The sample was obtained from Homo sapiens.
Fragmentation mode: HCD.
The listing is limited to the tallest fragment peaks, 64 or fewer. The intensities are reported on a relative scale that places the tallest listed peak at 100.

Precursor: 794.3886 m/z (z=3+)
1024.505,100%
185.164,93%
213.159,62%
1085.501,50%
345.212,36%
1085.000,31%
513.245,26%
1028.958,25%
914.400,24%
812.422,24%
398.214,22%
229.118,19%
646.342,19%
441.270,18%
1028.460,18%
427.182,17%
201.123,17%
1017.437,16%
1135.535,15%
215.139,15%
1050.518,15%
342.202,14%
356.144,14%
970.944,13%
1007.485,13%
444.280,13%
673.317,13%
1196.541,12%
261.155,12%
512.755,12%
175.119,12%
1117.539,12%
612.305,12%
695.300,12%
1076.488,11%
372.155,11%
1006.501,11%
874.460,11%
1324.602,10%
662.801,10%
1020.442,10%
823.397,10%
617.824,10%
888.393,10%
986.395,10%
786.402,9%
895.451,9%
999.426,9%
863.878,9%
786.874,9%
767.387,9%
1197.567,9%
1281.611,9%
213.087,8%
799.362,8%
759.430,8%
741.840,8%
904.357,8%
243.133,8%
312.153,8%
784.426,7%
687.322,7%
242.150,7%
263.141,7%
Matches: {"VIIDLTEDSNEQPDSLVDHNK": "99%"}
Mods: none
Molecular formula: C100H161N27O40
Precursor mass error: +1.9 ppm
Intensity explained: 64%
Source protein: Chromatin assembly factor 1 subunit A (CHAF1A, Q13111)
Precursor neutral mass: 2380.144 Da
Peak assignments:
1024.505,100% y9
185.164,93% a2
213.159,62% b2
1085.501,50% y19++ isotope
345.212,36% ?
1085.000,31% y19++
513.245,26% y4
1028.958,25% y18++ isotope
914.400,24% y16++
812.422,24% y7
398.214,22% y3
229.118,19% int(ID)
646.342,19% ?
441.270,18% b4
1028.460,18% y18++
427.182,17% ?
201.123,17% int(SL)
1017.437,16% ?
1135.535,15% y10-NH3
215.139,15% int(LT)
1050.518,15% ?
342.202,14% int(IID)
356.144,14% ?
970.944,13% y17++
1007.485,13% y9-NH3
444.280,13% ?
673.317,13% ?
1196.541,12% ?
261.155,12% y2
512.755,12% y9++
175.119,12% ?
1117.539,12% ?
612.305,12% y5
695.300,12% ?
1076.488,11% y19-NH3++
372.155,11% ?
1006.501,11% y9-H2O
874.460,11% ?
1324.602,10% ?
662.801,10% ?
1020.442,10% ?
823.397,10% ?
617.824,10% ?
888.393,10% ?
986.395,10% ?
786.402,9% ?
895.451,9% ?
999.426,9% ?
863.878,9% y15++
786.874,9% ?
767.387,9% ?
1197.567,9% ?
1281.611,9% y11
213.087,8% int(PD)
799.362,8% y14++
759.430,8% ?
741.840,8% y13++
904.357,8% ?
243.133,8% ?
312.153,8% ?
784.426,7% ?
687.322,7% ?
242.150,7% ?
263.141,7% ?